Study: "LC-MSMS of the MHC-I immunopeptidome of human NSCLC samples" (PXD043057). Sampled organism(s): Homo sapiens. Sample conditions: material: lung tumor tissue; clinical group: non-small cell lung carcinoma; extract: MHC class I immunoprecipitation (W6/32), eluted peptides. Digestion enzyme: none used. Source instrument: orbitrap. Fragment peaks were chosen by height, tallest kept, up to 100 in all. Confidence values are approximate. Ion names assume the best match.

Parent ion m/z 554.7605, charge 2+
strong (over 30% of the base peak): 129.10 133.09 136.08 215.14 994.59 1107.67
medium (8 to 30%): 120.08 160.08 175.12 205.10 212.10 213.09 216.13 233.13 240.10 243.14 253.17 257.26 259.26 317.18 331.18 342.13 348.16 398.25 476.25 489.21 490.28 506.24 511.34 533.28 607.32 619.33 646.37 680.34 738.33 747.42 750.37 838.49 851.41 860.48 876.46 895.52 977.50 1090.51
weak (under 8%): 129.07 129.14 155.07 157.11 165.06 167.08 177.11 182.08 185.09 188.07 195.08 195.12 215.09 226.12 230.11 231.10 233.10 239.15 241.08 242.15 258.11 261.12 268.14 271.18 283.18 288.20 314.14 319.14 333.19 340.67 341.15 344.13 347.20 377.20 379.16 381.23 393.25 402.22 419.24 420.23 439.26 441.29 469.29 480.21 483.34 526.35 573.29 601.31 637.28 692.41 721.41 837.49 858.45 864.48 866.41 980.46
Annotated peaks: y2 at 288.20; y3 at 419.24; y4 at 490.28; y5 at 619.33; y6 at 750.37; y7 at 851.41; y8 at 980.46; b2 at 258.11; b8++ at 489.21; y2-NH3 at 271.18; y3-NH3 at 402.22; y5-H2O at 601.31; b2-H2O at 240.10; b2-NH3 at 241.08; b3-H2O at 341.15; b3-NH3 at 342.13; b8-H2O++ at 480.21; a2 at 230.11
Proposed sequence: QETMEAMRI (confidence 90%)
Modified residues: none
Calculated mass: 1107.5053 Da
Error: +1.1 ppm
Explained intensity: 15%
Backbone bonds with an ion: 8 of 8
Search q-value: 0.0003
Source protein: Myosin-9 (MYH9, P35579)
Protein positions: 320-328
Taxon: Homo sapiens
Order not shown by the fragments: none